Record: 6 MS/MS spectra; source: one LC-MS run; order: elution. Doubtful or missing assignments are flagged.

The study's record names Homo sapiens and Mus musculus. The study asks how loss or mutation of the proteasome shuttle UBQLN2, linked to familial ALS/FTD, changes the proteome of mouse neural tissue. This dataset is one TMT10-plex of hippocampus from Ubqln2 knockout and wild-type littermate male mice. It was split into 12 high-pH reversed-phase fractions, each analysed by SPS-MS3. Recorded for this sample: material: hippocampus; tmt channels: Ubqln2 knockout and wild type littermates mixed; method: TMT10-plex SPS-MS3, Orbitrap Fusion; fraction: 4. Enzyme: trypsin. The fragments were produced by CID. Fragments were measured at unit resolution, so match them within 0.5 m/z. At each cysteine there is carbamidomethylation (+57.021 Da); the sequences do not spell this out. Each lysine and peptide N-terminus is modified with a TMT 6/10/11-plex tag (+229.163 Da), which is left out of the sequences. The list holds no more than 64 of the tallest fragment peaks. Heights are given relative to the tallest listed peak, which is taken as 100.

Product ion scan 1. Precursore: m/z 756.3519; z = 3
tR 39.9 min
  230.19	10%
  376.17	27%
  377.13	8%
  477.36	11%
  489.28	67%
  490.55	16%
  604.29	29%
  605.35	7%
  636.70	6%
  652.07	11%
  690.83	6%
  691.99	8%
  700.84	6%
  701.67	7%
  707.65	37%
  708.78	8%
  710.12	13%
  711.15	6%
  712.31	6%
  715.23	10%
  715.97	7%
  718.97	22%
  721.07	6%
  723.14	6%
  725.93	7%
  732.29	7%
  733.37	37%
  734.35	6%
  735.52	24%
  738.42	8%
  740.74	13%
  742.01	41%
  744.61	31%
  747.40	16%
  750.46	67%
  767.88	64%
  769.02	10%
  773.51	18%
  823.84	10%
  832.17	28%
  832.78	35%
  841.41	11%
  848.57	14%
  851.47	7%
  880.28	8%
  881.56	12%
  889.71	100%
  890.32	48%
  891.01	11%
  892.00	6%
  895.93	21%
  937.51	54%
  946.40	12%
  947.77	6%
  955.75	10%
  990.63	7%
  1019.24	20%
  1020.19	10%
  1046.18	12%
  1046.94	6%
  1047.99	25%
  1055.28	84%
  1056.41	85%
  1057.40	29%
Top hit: GSTESCNTTTEDEDLK with a sodium ion in place of a proton (+21.982 Da); the site is not settled
ID confidence: 0.90
Not ruled out: none
What each peak is:
  230.19	10% = n/a
  376.17	27% = y1
  377.13	8% = y1 iso1
  477.36	11% = n/a
  489.28	67% = y2
  490.55	16% = n/a
  604.29	29% = y3 or b4
  605.35	7% = n/a
  636.70	6% = n/a
  652.07	11% = y9++
  690.83	6% = n/a
  691.99	8% = n/a
  700.84	6% = n/a
  701.67	7% = n/a
  707.65	37% = n/a
  708.78	8% = n/a
  710.12	13% = n/a
  711.15	6% = n/a
  712.31	6% = n/a
  715.23	10% = n/a
  715.97	7% = n/a
  718.97	22% = n/a
  721.07	6% = n/a
  723.14	6% = n/a
  725.93	7% = n/a
  732.29	7% = n/a
  733.37	37% = y4
  734.35	6% = y4 iso1
  735.52	24% = n/a
  738.42	8% = n/a
  740.74	13% = n/a
  742.01	41% = n/a
  744.61	31% = n/a
  747.40	16% = n/a
  750.46	67% = precursor-H2O+++
  767.88	64% = b12++
  769.02	10% = n/a
  773.51	18% = n/a
  823.84	10% = n/a
  832.17	28% = b13++ or y12++
  832.78	35% = n/a
  841.41	11% = n/a
  848.57	14% = n/a
  851.47	7% = n/a
  880.28	8% = n/a
  881.56	12% = n/a
  889.71	100% = b14++
  890.32	48% = n/a
  891.01	11% = n/a
  892.00	6% = n/a
  895.93	21% = n/a
  937.51	54% = b15-H2O++
  946.40	12% = b15++
  947.77	6% = n/a
  955.75	10% = n/a
  990.63	7% = n/a
  1019.24	20% = n/a
  1020.19	10% = n/a
  1046.18	12% = n/a
  1046.94	6% = n/a
  1047.99	25% = n/a
  1055.28	84% = n/a
  1056.41	85% = n/a
  1057.40	29% = n/a

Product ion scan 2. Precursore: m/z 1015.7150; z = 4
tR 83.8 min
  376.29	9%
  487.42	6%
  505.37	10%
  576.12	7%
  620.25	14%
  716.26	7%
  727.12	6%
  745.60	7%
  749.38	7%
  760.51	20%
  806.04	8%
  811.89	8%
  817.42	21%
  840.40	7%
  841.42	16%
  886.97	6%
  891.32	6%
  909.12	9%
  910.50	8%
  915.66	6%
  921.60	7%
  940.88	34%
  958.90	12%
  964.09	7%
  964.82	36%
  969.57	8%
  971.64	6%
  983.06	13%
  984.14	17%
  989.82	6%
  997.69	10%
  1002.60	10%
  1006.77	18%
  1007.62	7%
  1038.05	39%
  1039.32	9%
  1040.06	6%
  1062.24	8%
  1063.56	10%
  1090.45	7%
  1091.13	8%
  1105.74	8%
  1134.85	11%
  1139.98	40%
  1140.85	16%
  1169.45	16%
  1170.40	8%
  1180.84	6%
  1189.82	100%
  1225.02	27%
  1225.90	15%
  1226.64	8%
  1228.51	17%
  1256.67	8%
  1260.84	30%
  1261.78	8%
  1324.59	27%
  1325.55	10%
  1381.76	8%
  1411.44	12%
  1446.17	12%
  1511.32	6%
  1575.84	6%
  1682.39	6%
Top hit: QENDPDQTQGQHGCLANGVVAAQNQMECEDEK picked at isotope +1
ID confidence: 0.99
Not ruled out: none
What each peak is:
  376.29	9% = y1
  487.42	6% = n/a
  505.37	10% = y2
  576.12	7% = n/a
  620.25	14% = y3
  716.26	7% = b4
  727.12	6% = n/a
  745.60	7% = n/a
  749.38	7% = y4
  760.51	20% = n/a
  806.04	8% = y11++
  811.89	8% = n/a
  817.42	21% = n/a
  840.40	7% = n/a
  841.42	16% = y12++
  886.97	6% = n/a
  891.32	6% = y5-H2O
  909.12	9% = y5
  910.50	8% = n/a
  915.66	6% = n/a
  921.60	7% = n/a
  940.88	34% = y14++
  958.90	12% = n/a
  964.09	7% = n/a
  964.82	36% = n/a
  969.57	8% = b15++
  971.64	6% = n/a
  983.06	13% = n/a
  984.14	17% = n/a
  989.82	6% = n/a
  997.69	10% = n/a
  1002.60	10% = n/a
  1006.77	18% = n/a
  1007.62	7% = n/a
  1038.05	39% = y6
  1039.32	9% = b7-NH3
  1040.06	6% = n/a
  1062.24	8% = b17++
  1063.56	10% = n/a
  1090.45	7% = b18++
  1091.13	8% = n/a
  1105.74	8% = n/a
  1134.85	11% = n/a
  1139.98	40% = b19++
  1140.85	16% = n/a
  1169.45	16% = y7
  1170.40	8% = y7 iso1
  1180.84	6% = n/a
  1189.82	100% = b20++
  1225.02	27% = b21++
  1225.90	15% = n/a
  1226.64	8% = y20++
  1228.51	17% = n/a
  1256.67	8% = n/a
  1260.84	30% = b22++
  1261.78	8% = n/a
  1324.59	27% = b23++ or b10-H2O
  1325.55	10% = n/a
  1381.76	8% = b24++
  1411.44	12% = y9
  1446.17	12% = n/a
  1511.32	6% = b26++
  1575.84	6% = b27++
  1682.39	6% = n/a

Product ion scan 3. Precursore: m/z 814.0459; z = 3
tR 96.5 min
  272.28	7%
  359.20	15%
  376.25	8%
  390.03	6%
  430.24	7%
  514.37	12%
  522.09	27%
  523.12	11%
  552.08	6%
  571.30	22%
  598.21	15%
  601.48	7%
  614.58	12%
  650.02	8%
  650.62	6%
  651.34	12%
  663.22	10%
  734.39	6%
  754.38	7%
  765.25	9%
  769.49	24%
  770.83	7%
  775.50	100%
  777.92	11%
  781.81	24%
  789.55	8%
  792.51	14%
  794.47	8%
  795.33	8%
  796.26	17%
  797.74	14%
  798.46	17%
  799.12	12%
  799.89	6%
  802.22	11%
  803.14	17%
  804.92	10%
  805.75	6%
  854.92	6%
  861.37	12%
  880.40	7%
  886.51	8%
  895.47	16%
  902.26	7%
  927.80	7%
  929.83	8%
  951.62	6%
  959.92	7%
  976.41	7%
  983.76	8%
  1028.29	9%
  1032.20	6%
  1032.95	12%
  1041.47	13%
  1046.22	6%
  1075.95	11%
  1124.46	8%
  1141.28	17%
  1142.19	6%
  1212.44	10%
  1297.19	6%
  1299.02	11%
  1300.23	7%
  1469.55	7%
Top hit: EAPAGGSGDGLSS[Phospho]PSPLEYSPR
ID confidence: 0.75
Not ruled out: EAPAGGSGDGLSSPS[Phospho]PLEYSPR, probability 0.15
Same sequence; the site is what is uncertain.
What each peak is, taking the likeliest candidate:
  272.28	7% = y2
  359.20	15% = y3 or b1
  376.25	8% = n/a
  390.03	6% = n/a
  430.24	7% = b2
  514.37	12% = n/a
  522.09	27% = y4
  523.12	11% = y4 iso1
  552.08	6% = n/a
  571.30	22% = b11++
  598.21	15% = b4
  601.48	7% = y11-H3PO4++
  614.58	12% = b12++
  650.02	8% = y11++
  650.62	6% = n/a
  651.34	12% = y5
  663.22	10% = n/a
  734.39	6% = n/a
  754.38	7% = n/a
  765.25	9% = n/a
  769.49	24% = n/a
  770.83	7% = n/a
  775.50	100% = n/a
  777.92	11% = n/a
  781.81	24% = n/a
  789.55	8% = n/a
  792.51	14% = n/a
  794.47	8% = n/a
  795.33	8% = n/a
  796.26	17% = n/a
  797.74	14% = n/a
  798.46	17% = n/a
  799.12	12% = b7
  799.89	6% = n/a
  802.22	11% = n/a
  803.14	17% = n/a
  804.92	10% = n/a
  805.75	6% = n/a
  854.92	6% = n/a
  861.37	12% = y7
  880.40	7% = n/a
  886.51	8% = b17-H2O++
  895.47	16% = b17++
  902.26	7% = n/a
  927.80	7% = n/a
  929.83	8% = n/a
  951.62	6% = n/a
  959.92	7% = b18++
  976.41	7% = n/a
  983.76	8% = n/a
  1028.29	9% = b10
  1032.20	6% = n/a
  1032.95	12% = n/a
  1041.47	13% = y21++ or b19++
  1046.22	6% = n/a
  1075.95	11% = b20-H2O++
  1124.46	8% = b21-H2O++
  1141.28	17% = b11
  1142.19	6% = b11 iso1
  1212.44	10% = y10
  1297.19	6% = n/a
  1299.02	11% = n/a
  1300.23	7% = n/a
  1469.55	7% = y13

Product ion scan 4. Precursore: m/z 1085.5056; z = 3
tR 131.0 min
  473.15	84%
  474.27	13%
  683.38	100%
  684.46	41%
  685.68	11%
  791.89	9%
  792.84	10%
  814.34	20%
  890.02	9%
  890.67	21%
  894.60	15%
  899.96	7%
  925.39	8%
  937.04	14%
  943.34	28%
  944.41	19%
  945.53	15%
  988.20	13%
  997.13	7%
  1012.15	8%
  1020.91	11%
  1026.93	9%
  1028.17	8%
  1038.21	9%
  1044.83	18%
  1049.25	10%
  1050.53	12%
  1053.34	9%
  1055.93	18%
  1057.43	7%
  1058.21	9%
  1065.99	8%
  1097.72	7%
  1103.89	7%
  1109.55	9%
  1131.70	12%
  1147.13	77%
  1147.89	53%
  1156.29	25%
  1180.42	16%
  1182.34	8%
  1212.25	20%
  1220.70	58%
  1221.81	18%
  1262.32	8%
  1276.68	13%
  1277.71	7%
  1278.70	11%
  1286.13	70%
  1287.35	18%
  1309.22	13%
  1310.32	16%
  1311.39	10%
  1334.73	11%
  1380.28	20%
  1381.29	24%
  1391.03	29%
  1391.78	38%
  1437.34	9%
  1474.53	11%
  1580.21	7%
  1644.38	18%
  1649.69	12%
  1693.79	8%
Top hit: EEEEDSTMEAGDQVSEDTVEMPLPK picked at isotope +1
ID confidence: 0.90
Not ruled out: none
What each peak is:
  473.15	84% = y2
  474.27	13% = y2 iso1
  683.38	100% = y4
  684.46	41% = y4 iso1
  685.68	11% = n/a
  791.89	9% = n/a
  792.84	10% = n/a
  814.34	20% = y5
  890.02	9% = n/a
  890.67	21% = b14++
  894.60	15% = n/a
  899.96	7% = y14-H2O++
  925.39	8% = n/a
  937.04	14% = n/a
  943.34	28% = y6
  944.41	19% = y6 iso1
  945.53	15% = n/a
  988.20	13% = n/a
  997.13	7% = n/a
  1012.15	8% = n/a
  1020.91	11% = n/a
  1026.93	9% = n/a
  1028.17	8% = n/a
  1038.21	9% = n/a
  1044.83	18% = n/a
  1049.25	10% = b7
  1050.53	12% = n/a
  1053.34	9% = n/a
  1055.93	18% = b17++
  1057.43	7% = n/a
  1058.21	9% = n/a
  1065.99	8% = n/a
  1097.72	7% = n/a
  1103.89	7% = n/a
  1109.55	9% = n/a
  1131.70	12% = n/a
  1147.13	77% = b19-H2O++
  1147.89	53% = n/a
  1156.29	25% = b19++
  1180.42	16% = b8
  1182.34	8% = n/a
  1212.25	20% = n/a
  1220.70	58% = b20++
  1221.81	18% = n/a
  1262.32	8% = n/a
  1276.68	13% = n/a
  1277.71	7% = n/a
  1278.70	11% = n/a
  1286.13	70% = b21++
  1287.35	18% = n/a
  1309.22	13% = b9
  1310.32	16% = n/a
  1311.39	10% = n/a
  1334.73	11% = b22++
  1380.28	20% = b10
  1381.29	24% = n/a
  1391.03	29% = b23++
  1391.78	38% = n/a
  1437.34	9% = b11
  1474.53	11% = y11
  1580.21	7% = n/a
  1644.38	18% = n/a
  1649.69	12% = n/a
  1693.79	8% = n/a

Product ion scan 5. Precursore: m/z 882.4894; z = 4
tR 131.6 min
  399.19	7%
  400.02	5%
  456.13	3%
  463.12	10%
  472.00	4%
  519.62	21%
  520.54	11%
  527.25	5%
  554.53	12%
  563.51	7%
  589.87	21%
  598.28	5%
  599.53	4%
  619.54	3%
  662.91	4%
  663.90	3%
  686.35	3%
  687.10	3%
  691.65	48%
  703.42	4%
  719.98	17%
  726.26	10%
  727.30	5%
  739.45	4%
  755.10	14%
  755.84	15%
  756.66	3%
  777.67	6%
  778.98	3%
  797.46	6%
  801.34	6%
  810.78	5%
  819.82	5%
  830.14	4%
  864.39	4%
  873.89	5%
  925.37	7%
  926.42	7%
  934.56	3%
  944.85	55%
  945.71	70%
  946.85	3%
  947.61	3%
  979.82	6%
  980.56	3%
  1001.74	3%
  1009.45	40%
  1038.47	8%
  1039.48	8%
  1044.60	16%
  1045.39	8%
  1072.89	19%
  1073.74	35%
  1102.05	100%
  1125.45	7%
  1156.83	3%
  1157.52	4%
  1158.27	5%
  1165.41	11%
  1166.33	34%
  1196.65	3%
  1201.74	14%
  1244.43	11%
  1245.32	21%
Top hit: ILAAQAQLSAQGGAQ[Deamidated]PSVEAPAPPRPTATQLTR
ID confidence: 0.45
Not ruled out: ILAAQAQLSAQGGAQPSVEAPAPPRPTATQ[Deamidated]LTR, probability 0.25; ILAAQAQLSAQGGAQPSVEAPAPPRPTATQLTR picked at isotope +1, probability 0.15
What each peak is, taking the likeliest candidate:
  399.19	7% = n/a
  400.02	5% = n/a
  456.13	3% = n/a
  463.12	10% = n/a
  472.00	4% = n/a
  519.62	21% = n/a
  520.54	11% = n/a
  527.25	5% = b3
  554.53	12% = n/a
  563.51	7% = n/a
  589.87	21% = n/a
  598.28	5% = n/a
  599.53	4% = n/a
  619.54	3% = n/a
  662.91	4% = n/a
  663.90	3% = n/a
  686.35	3% = n/a
  687.10	3% = n/a
  691.65	48% = n/a
  703.42	4% = n/a
  719.98	17% = b13++
  726.26	10% = b5
  727.30	5% = b5 iso1
  739.45	4% = n/a
  755.10	14% = n/a
  755.84	15% = n/a
  756.66	3% = n/a
  777.67	6% = n/a
  778.98	3% = n/a
  797.46	6% = b6
  801.34	6% = n/a
  810.78	5% = n/a
  819.82	5% = n/a
  830.14	4% = n/a
  864.39	4% = n/a
  873.89	5% = n/a
  925.37	7% = n/a
  926.42	7% = n/a
  934.56	3% = n/a
  944.85	55% = y18++
  945.71	70% = n/a
  946.85	3% = n/a
  947.61	3% = n/a
  979.82	6% = n/a
  980.56	3% = n/a
  1001.74	3% = n/a
  1009.45	40% = y19++
  1038.47	8% = n/a
  1039.48	8% = n/a
  1044.60	16% = n/a
  1045.39	8% = n/a
  1072.89	19% = n/a
  1073.74	35% = y21++
  1102.05	100% = y22++
  1125.45	7% = n/a
  1156.83	3% = n/a
  1157.52	4% = n/a
  1158.27	5% = n/a
  1165.41	11% = n/a
  1166.33	34% = y23++
  1196.65	3% = b10
  1201.74	14% = y24++
  1244.43	11% = n/a
  1245.32	21% = y25++

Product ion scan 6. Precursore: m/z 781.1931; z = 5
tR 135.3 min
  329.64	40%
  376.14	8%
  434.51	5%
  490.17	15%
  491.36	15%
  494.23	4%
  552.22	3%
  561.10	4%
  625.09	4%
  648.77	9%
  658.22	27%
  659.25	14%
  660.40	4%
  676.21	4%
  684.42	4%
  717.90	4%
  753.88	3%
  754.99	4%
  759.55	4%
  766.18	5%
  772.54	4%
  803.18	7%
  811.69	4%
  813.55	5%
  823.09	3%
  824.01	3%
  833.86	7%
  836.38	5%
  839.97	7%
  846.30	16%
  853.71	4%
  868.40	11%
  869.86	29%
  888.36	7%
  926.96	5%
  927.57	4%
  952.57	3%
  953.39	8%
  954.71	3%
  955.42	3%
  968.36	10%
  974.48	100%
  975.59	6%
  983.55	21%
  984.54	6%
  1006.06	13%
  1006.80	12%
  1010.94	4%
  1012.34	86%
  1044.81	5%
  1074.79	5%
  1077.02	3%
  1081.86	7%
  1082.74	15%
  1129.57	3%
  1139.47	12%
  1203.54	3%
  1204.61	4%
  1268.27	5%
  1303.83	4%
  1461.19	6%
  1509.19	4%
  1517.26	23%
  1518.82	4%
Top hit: AEVTEEVEDGKEEDEEEEAENALPIPANK picked at isotope +1
ID confidence: 0.80
Not ruled out: AEVTEEVEDGKEEDEEEEAEN[Deamidated]ALPIPANK, probability 0.10
The extra dalton could be deamidation or an isotope peak.
What each peak is, taking the likeliest candidate:
  329.64	40% = y4++
  376.14	8% = y1
  434.51	5% = n/a
  490.17	15% = y2
  491.36	15% = n/a
  494.23	4% = n/a
  552.22	3% = n/a
  561.10	4% = y3
  625.09	4% = n/a
  648.77	9% = y10++
  658.22	27% = y4
  659.25	14% = y4 iso1
  660.40	4% = n/a
  676.21	4% = n/a
  684.42	4% = n/a
  717.90	4% = n/a
  753.88	3% = n/a
  754.99	4% = n/a
  759.55	4% = n/a
  766.18	5% = n/a
  772.54	4% = n/a
  803.18	7% = n/a
  811.69	4% = n/a
  813.55	5% = n/a
  823.09	3% = n/a
  824.01	3% = n/a
  833.86	7% = n/a
  836.38	5% = n/a
  839.97	7% = n/a
  846.30	16% = n/a
  853.71	4% = n/a
  868.40	11% = y6
  869.86	29% = n/a
  888.36	7% = b6
  926.96	5% = n/a
  927.57	4% = n/a
  952.57	3% = n/a
  953.39	8% = n/a
  954.71	3% = n/a
  955.42	3% = n/a
  968.36	10% = n/a
  974.48	100% = n/a
  975.59	6% = n/a
  983.55	21% = n/a
  984.54	6% = n/a
  1006.06	13% = n/a
  1006.80	12% = n/a
  1010.94	4% = n/a
  1012.34	86% = n/a
  1044.81	5% = n/a
  1074.79	5% = n/a
  1077.02	3% = n/a
  1081.86	7% = n/a
  1082.74	15% = n/a
  1129.57	3% = n/a
  1139.47	12% = b16++
  1203.54	3% = n/a
  1204.61	4% = n/a
  1268.27	5% = n/a
  1303.83	4% = n/a
  1461.19	6% = n/a
  1509.19	4% = n/a
  1517.26	23% = b23++
  1518.82	4% = n/a